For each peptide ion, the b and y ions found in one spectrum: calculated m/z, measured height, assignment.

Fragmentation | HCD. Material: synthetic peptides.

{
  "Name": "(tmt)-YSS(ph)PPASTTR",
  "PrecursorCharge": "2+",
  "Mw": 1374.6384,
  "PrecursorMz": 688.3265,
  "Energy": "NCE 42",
  "MZ": [175.12, 276.17, 377.21, 393.23, 464.25, 480.27, 535.28, 632.34, 729.39],
  "intensity": [450, 80, 50, 420, 80, 190, 40, 100, 1000],
  "label": ["y1", "y2", "y3", "b1", "y4", "b2", "y5", "y6", "y7"]
}

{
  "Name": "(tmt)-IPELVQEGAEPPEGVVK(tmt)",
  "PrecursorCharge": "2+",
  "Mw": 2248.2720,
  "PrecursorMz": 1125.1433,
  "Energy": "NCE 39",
  "MZ": [343.25, 376.28, 475.34, 569.35, 574.41, 631.43, 682.43, 760.48, 781.50, 857.53, 909.56, 954.58, 1038.60, 1083.62, 1095.62, 1166.66, 1211.68, 1295.70, 1340.73],
  "intensity": [760, 550, 260, 290, 60, 240, 230, 50, 160, 170, 90, 1000, 50, 80, 60, 60, 90, 100, 70],
  "label": ["b1", "y1", "y2", "b3", "y3", "y4", "b4", "y5", "b5", "y6", "b6", "y7", "b7", "y8", "b8", "b9", "y10", "b10", "y11"]
}

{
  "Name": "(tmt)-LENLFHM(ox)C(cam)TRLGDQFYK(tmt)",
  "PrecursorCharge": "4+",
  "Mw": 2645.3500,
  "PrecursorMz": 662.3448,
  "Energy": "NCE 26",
  "MZ": [270.17, 343.25, 376.28, 472.30, 492.28, 539.34, 565.80, 586.34, 600.96, 611.64, 628.35, 649.99, 654.32, 678.88, 686.41, 699.42, 703.35, 758.89, 814.47, 832.41, 846.49, 900.94, 916.95, 974.47, 980.98, 983.55, 986.51, 1054.52, 1099.60],
  "intensity": [32, 65, 419, 129, 387, 516, 97, 645, 355, 323, 65, 65, 129, 97, 226, 936, 129, 548, 419, 516, 1000, 355, 65, 65, 65, 32, 32, 32, 32],
  "label": ["y2++", "b1", "y1", "b2", "b6++", "y2", "b7++", "b3", "y12+++", "b13+++", "y8++", "y13+++", "b14+++", "y9++", "y3", "b4", "b15+++", "y10++", "y4", "y11++", "b5", "y12++", "b13++", "y13++", "b14++", "b6", "y6", "b15++", "y7"]
}

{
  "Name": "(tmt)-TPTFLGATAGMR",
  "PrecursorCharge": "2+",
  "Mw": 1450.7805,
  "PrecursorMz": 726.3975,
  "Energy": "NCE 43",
  "MZ": [175.12, 306.16, 331.22, 363.18, 434.22, 529.32, 535.27, 561.29, 606.30, 663.32, 676.39, 776.41, 789.47, 846.49, 917.53, 923.48, 1018.58, 1024.52, 1089.61, 1121.58, 1146.64],
  "intensity": [700, 60, 1000, 110, 180, 200, 80, 20, 70, 290, 390, 190, 120, 180, 80, 140, 30, 110, 10, 530, 20],
  "label": ["y1", "y2", "b1", "y3", "y4", "b3", "y5", "y11++", "y6", "y7", "b4", "y8", "b5", "b6", "b7", "y9", "b8", "y10", "b9", "y11", "b10"]
}